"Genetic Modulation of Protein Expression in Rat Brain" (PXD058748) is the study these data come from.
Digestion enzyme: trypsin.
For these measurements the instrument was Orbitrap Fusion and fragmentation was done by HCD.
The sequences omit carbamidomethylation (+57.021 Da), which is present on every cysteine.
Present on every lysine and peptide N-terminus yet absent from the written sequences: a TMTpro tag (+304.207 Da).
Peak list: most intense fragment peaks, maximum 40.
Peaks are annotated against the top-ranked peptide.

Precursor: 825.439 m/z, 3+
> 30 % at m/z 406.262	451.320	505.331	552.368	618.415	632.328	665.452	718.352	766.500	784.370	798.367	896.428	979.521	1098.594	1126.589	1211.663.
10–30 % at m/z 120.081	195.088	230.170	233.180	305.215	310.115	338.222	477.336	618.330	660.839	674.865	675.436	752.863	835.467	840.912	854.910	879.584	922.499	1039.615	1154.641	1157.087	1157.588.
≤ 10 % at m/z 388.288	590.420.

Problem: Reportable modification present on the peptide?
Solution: No, none to report.

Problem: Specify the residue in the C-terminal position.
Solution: K, lysine.

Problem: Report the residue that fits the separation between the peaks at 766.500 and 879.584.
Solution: gap=113.084; residue=leucine or isoleucine (L/I); residue mass=113.084

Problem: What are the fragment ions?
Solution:
F immonium 120.081
internal HG 195.088
tag ion 305.215
internal HGD 310.115
b1 406.262
y1 451.320
a2 477.336
b2 505.331
y2 552.368
a3 590.420
b3 618.415
b9++ 632.328
b10++ 660.839
y3 665.452
y9++ 674.865
b4 675.436
b11++ 718.352
y4 766.500
b12++ 798.367
b5 835.467
b13++ 854.910
y5 879.584
b14-H2O++ 896.428
b6 922.499
b7 979.521
y6 1039.615
a8 1098.594
b8 1126.589
y7 1154.641
y8 1211.663

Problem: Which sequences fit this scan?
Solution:
#1 TVIGCSGFHGDCLTLTK (0.99)

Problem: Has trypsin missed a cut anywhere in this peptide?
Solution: No, none.